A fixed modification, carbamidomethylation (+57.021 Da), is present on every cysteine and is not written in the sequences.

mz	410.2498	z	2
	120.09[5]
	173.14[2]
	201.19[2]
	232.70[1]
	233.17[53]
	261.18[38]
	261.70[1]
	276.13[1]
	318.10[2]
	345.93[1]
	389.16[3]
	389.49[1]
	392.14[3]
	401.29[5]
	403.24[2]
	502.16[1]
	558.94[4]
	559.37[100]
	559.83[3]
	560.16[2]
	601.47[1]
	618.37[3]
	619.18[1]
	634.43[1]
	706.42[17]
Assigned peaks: 120.09 imm. F, 233.17 a2, 261.18 b2, 389.16 y3, 401.29 p-18^2, 559.37 y5, 706.42 y6
Peptide call: LFGLIEK
Reliability: 99%
PTMs: none; Calculated monoisotopic mass: 818.4902 Da; Error: -6.3 ppm; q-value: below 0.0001; Neutral mass: 818.485 Da; Residues the ladder does not order: G3-L4, I5-K7

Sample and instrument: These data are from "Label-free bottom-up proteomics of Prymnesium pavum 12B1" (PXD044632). The origin of the sample is Prymnesium parvum. The sample: strain: 12B1; material: lyophilized cell pellet; extract: tryptic peptides (urea/SDS lysate). The digest was prepared with trypsin. Acquisition details: instrument Orbitrap Fusion, fragmentation CID. MS2 resolution: low (0.5 m/z tolerance).